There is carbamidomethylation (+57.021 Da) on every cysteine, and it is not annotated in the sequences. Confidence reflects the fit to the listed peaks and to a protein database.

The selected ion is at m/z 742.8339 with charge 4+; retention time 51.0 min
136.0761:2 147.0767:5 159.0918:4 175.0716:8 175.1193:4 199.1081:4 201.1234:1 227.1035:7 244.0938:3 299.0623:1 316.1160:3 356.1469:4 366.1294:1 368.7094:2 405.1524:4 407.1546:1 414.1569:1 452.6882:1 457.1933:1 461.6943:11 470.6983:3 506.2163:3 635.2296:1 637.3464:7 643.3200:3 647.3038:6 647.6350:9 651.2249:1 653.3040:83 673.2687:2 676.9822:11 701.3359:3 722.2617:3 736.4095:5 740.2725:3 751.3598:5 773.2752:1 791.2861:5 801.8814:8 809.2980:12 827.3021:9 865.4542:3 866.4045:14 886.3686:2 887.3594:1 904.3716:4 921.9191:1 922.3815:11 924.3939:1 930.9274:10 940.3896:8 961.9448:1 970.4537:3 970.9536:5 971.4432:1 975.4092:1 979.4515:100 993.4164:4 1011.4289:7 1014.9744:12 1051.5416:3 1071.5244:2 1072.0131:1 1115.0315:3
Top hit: SSSYDEASLAPEETTDSFWEVGNYKR [0.99]
PTMs: none
Chemical formula: C129H186N32O49
Theoretical neutral mass: 2967.3046 Da
Error: +0.6 ppm
Intensity explained: 86%
From protein: Protein kinase C and casein kinase substrate in neurons protein 1 (PACSIN1, Q9BY11)
Protein positions: 2-27
Protein's organism: Homo sapiens
Precursor neutral mass: 2967.306 Da
Assignments: 136.08 [imm. Y], 147.08 [a(2)], 159.09 [imm. W], 175.07 [b(2)], 175.12 [y(1)], 199.11 [int PE-CO], 201.12 [int SL], 227.10 [int PE], 244.09 [b(3)-H2O], 316.12 [int DEA], 356.15 [int PEE], 366.13 [int SYD], 368.71 [y(6)^2+], 407.15 [b(4)-H2O], 457.19 [int PEET], 637.35 [y(5)], 643.32 [y(10)^2+], 651.22 [b(6)-H2O], 653.30 [y(16)^3+], 673.27 [int PEETTD], 676.98 [y(17)^3+], 722.26 [b(7)-H2O], 736.41 [y(6)], 740.27 [b(7)], 751.36 [y(12)^2+], 801.88 [y(13)^2+], 809.30 [b(8)-H2O], 827.30 [b(8)], 865.45 [y(7)], 866.40 [y(14)^2+], 921.92 [y(15)-H2O^2+], 922.38 [b(9)-H2O], 930.93 [y(15)^2+], 940.39 [b(9)], 970.45 [y(16)-H2O^2+], 970.95 [y(16)-H2O^2+ isotope], 979.45 [y(16)^2+], 993.42 [b(10)-H2O], 1011.43 [b(10)], 1014.97 [y(17)^2+], 1051.54 [y(8)], 1071.52 [y(18)^2+], 1115.03 [y(19)^2+]

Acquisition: Organism(s): Homo sapiens. The digesting enzyme was trypsin. Fragmentation mode: HCD.